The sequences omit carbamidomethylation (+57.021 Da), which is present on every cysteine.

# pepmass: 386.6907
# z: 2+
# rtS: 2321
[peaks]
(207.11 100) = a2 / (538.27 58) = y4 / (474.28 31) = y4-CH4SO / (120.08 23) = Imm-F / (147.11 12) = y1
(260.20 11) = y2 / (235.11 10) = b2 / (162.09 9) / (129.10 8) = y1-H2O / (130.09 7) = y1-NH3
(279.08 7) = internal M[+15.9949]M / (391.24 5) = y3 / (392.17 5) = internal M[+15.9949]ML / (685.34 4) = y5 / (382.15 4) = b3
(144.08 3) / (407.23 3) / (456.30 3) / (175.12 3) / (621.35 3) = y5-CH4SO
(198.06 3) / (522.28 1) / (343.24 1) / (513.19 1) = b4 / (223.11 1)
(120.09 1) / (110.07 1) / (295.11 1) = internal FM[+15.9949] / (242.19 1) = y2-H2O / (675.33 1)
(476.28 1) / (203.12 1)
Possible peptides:
1. SFM[+15.9949]MLK (confidence 0.45)
2. SFM[+15.9949]MIK (confidence 0.45)
3. SFMM[+15.9949]LK (confidence 0.05)
Observed mass: 771.367 Da

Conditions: The sample comes from Homo sapiens. Cleaved with trypsin. Ions fragmented via HCD.